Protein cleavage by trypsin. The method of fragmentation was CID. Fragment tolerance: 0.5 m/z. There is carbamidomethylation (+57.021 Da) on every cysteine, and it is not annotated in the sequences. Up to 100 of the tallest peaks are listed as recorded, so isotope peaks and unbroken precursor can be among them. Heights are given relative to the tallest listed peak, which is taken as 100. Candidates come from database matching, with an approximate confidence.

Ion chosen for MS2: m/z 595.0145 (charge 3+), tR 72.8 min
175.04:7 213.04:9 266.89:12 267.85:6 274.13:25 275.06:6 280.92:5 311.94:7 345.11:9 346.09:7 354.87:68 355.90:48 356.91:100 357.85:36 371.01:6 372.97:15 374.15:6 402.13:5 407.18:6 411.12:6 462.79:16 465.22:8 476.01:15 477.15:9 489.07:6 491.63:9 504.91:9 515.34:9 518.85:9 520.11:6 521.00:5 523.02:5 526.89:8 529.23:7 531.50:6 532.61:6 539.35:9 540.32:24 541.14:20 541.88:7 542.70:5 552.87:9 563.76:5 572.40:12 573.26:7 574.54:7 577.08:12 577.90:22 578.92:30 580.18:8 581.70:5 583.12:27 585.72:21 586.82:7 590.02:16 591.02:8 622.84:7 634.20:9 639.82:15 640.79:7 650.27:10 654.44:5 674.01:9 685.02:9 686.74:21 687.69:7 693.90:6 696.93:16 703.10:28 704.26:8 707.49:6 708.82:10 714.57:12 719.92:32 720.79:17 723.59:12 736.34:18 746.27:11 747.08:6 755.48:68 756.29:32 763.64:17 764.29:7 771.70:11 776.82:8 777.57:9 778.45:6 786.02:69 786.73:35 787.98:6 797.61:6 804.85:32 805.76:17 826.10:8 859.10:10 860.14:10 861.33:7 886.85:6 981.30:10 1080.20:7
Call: IVVVGAGSAGLGVLNMAVR
Match confidence: confident
Mods: none | Calculated mass: 1782.0186 Da | Mass error: +1.7 ppm | Share of listed intensity explained: 31% | Bond coverage: 13 of 18 | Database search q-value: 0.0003
Labelled peaks: y17^2 (786.02) | b17^2 (755.48) | b18^2 (804.85) | b16^2 (719.92) | y6 (703.10) | y2 (274.13) | y15^2 (686.74) | y16^2 (736.34) | y5 (590.02) | b11^2 (462.79) | y4 (476.01) | b17-18^2 (746.27) | y8 (859.10) | b12 (981.30) | y3 (345.11) | b2 (213.04) | y10^2 (515.34) | y6 isotope (704.26) | y5 isotope (591.02) | y1 (175.04) | b3 (311.94) | y13^2 (622.84) | b4 (411.12)